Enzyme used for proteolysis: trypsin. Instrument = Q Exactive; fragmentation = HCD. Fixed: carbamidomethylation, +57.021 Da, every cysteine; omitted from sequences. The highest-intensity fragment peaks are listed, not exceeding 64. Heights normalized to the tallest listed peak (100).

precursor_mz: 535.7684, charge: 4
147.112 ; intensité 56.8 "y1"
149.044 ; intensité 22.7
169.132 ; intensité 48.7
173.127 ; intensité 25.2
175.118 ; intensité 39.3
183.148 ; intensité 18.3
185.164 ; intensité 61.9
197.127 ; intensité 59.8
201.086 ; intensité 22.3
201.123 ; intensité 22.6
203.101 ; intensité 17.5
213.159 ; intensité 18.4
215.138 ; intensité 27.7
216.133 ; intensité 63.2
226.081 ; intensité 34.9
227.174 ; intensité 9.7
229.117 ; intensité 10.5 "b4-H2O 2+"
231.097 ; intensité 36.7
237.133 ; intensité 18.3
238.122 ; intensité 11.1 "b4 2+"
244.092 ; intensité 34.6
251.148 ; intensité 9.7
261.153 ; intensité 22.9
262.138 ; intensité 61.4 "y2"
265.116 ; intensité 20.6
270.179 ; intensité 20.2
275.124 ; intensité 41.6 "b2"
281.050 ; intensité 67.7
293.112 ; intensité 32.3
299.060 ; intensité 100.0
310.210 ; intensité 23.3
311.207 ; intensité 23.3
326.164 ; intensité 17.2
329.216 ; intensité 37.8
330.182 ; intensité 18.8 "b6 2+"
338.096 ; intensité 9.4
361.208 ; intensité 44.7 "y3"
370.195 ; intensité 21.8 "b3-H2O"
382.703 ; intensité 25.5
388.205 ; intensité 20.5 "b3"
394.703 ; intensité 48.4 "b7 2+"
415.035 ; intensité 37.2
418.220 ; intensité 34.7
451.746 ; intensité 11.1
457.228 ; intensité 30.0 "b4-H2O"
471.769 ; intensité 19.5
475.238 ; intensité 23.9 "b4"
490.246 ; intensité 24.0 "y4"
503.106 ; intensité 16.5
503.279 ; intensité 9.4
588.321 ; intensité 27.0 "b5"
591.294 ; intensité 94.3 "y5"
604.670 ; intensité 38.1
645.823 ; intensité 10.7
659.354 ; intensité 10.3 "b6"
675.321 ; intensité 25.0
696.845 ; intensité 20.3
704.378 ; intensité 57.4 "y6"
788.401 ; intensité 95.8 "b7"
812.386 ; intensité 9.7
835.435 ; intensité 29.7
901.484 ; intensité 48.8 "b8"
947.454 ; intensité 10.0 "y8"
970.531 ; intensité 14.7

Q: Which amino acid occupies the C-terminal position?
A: Lysine, K.

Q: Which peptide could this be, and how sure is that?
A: {"HHISIAEIYENELTEVDK": "99%"}